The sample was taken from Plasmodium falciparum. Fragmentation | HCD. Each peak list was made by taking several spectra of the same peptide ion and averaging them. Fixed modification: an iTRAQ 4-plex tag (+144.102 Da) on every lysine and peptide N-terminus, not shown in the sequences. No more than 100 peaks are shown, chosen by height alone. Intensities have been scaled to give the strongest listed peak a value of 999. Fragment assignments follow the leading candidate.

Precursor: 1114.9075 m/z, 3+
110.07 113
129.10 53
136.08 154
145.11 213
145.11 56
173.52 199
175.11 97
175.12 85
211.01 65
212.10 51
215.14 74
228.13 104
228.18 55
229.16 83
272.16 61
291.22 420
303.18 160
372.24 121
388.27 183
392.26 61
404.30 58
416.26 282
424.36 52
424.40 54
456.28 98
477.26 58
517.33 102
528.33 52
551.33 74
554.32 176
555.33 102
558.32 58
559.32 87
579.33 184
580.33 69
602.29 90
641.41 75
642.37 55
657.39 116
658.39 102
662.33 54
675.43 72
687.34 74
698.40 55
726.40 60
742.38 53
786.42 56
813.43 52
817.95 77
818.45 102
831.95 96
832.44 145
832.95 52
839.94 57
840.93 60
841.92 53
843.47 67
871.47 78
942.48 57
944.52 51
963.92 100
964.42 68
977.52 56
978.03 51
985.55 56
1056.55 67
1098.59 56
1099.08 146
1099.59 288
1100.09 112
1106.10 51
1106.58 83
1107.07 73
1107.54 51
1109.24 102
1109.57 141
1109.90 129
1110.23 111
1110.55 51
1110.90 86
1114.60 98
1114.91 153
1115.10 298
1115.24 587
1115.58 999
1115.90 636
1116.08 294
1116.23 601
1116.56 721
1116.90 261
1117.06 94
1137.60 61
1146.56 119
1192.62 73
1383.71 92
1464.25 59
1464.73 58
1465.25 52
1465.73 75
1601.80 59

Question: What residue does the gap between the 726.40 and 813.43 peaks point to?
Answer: For a gap of 87.03, the match is serine (S), with residue mass 87.03.

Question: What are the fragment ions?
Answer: [(291.22, "y1+ +K"), (675.43, "y4+ +LRD"), (840.93, "y13++"), (1099.08, "y16++ +PFK"), (1464.25, "y22++"), (303.18, "b2+ +GT"), (416.26, "b3+ +I"), (579.33, "b4+ +Y"), (726.40, "b5+ +F"), (813.43, "b6+ +S"), (1146.56, "b9+ +FGE"), (831.95, "b12++ +PFK"), (1465.73, "y11-NH3+"), (942.48, "b7-H2O+"), (871.47, "b13-H2O++"), (388.27, "a3+"), (551.33, "a4+"), (698.40, "a5+"), (1109.24, "precursor-NH3+++"), (1114.91, "precursor+++"), (517.33, "int(PFK)"), (136.08, "Imm-Y"), (145.11, "whole tag"), (580.33, "b4+ iso1"), (832.44, "b12++ iso1"), (832.95, "b12++ iso2"), (1099.59, "y16++ iso1"), (1100.09, "y16++ iso2"), (1109.57, "precursor-NH3+++ iso1"), (1109.90, "precursor-NH3+++ iso2"), (1110.23, "precursor-NH3+++ iso3"), (1115.24, "precursor+++ iso1"), (1115.58, "precursor+++ iso2"), (1115.90, "precursor+++ iso3"), (1464.73, "y22++ iso1"), (1465.25, "y22++ iso2")]

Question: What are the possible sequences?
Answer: {"GTIYFSFGEPFKPTPGMTYEELRDK": 0.99}

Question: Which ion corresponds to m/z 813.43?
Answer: m/z: 813.43 | Ion: b6+ | Description: the first 6 residues (GTIYFS), charge 1+

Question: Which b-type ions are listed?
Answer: b2, b3, b4, b5, b6, b9 and b12.

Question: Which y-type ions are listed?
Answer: y1, y4, y13, y16 and y22.